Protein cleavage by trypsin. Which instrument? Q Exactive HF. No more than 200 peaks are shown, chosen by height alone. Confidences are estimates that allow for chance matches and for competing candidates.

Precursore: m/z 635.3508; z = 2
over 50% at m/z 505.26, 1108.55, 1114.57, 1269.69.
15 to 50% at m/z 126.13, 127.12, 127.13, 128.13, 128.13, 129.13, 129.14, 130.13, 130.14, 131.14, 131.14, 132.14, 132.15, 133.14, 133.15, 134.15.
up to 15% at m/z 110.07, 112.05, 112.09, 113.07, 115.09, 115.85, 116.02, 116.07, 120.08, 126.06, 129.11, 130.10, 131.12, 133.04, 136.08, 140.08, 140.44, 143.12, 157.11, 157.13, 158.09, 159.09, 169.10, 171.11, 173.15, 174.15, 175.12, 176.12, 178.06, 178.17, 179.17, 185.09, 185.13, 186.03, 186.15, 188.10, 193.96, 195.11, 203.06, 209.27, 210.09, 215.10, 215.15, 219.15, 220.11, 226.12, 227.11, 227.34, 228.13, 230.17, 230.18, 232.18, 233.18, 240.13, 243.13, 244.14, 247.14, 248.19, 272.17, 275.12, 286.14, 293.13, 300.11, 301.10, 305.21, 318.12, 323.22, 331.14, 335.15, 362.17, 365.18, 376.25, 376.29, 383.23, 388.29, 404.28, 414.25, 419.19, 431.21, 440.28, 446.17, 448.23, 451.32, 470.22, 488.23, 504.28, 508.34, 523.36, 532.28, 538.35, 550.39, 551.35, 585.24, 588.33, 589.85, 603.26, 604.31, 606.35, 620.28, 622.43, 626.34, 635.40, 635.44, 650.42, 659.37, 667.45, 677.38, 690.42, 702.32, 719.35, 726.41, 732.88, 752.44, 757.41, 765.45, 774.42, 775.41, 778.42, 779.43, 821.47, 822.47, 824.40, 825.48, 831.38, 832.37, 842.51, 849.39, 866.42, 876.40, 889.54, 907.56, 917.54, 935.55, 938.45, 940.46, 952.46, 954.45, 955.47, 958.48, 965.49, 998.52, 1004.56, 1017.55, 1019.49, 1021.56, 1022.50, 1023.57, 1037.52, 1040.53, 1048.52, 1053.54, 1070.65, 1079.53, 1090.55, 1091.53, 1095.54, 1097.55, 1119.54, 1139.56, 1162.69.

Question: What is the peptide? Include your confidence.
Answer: [TMTpro]-VFVDGLC[Carbamidomethyl]R
Reliability: confident, 99%
Alternative assignments: none

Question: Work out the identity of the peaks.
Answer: imm. R-17 at 112.09 | imm. F at 120.08 | tag reporter at 126.13 | tag reporter at 127.12 | tag reporter at 127.13 | tag reporter at 128.13 | tag reporter at 128.13 | imm. R at 129.11 | tag reporter at 129.13 | tag reporter at 129.14 | tag reporter at 130.13 | tag reporter at 130.14 | tag reporter at 131.14 | tag reporter at 131.14 | tag reporter at 132.14 | tag reporter at 132.15 | imm. C(cam) at 133.04 | tag reporter at 133.14 | tag reporter at 133.15 | tag reporter at 134.15 | y1-18 at 157.11 | y1-17 at 158.09 | y1 at 175.12 | y1+i at 176.12 | DGL internal at 286.14 | cleaved tag at 305.21 | y2-17 at 318.12 | GLC[Carbamidomethyl] internal at 331.14 | y2 at 335.15 | FVD internal at 362.17 | a1 at 376.29 | b1 at 404.28 | FVDG internal at 419.19 | y3-17 at 431.21 | DGLC[Carbamidomethyl] internal at 446.17 | y3 at 448.23 | y4-17 at 488.23 | y4 at 505.26 | a2 at 523.36 | b2 at 551.35 | y5-17 at 603.26 | y5 at 620.28 | a3 at 622.43 | precursor-18^2 at 626.34 | b3 at 650.42 | y6-17 at 702.32 | y6 at 719.35 | b4 at 765.45 | b5 at 822.47 | y7-17 at 849.39 | y7 at 866.42 | a6 at 907.56 | b6-18 at 917.54 | b6 at 935.55 | precursor at 1269.69

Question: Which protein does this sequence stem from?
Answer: Calcipressin-1 (Rcan1, A6JLJ9), residues 74 to 81.

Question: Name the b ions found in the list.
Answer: b1, b2, b3, b4, b5 and b6.

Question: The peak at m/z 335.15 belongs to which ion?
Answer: Peak at m/z 335.15, assigned y2: the last 2 residues (CR), charge 1+.

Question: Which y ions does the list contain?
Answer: y1, y2, y3, y4, y5, y6 and y7.